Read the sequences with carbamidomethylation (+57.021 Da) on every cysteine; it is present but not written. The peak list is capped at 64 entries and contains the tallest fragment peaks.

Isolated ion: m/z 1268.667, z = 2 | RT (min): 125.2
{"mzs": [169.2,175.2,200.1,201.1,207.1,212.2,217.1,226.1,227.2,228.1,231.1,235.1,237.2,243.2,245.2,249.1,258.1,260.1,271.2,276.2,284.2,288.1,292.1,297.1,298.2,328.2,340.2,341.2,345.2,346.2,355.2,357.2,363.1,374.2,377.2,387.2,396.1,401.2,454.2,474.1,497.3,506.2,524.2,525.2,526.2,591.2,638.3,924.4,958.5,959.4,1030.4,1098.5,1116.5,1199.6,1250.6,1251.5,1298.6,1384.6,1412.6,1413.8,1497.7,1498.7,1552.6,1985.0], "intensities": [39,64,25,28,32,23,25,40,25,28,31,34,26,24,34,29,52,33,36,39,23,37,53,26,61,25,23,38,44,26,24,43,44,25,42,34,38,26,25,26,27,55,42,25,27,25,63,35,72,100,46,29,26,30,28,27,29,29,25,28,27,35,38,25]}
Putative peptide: RPSLALTANSSTVNISELSAFTEK
Conf.: 99%
Not ruled out: none found
Modifications: none
Formula: C109H182N30O39
Calculated mass: 2535.3180 Da
Intensity explained: 25%
Bonds covered: 10 of 23
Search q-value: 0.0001
Protein: AsmA family protein YicH (yicH, P31433)
Position in protein: 446-469
Taxon: Escherichia coli
Measured neutral mass: 2535.319 Da
Fragment annotation:
y(2): 276.2
y(3): 377.2
y(4): 524.2
b(3): 341.2
b(4): 454.2
b(6): 638.3
b(11): 1098.5
b(12): 1199.6
b(13): 1298.6
b(14): 1412.6
b(2)-NH3: 237.2
a(2): 226.1
a(5): 497.3
a(14): 1384.6
a(15): 1497.7
a(20): 1985.0
y(8) or b(9): 924.4

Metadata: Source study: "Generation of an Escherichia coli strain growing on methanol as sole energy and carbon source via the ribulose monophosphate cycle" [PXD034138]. The material is from Escherichia coli. Sample conditions: material: cells. Peptides were produced with trypsin as the protease. The peptides were measured on Orbitrap Fusion Lumos. Fragment m/z values are accurate only to about 0.5.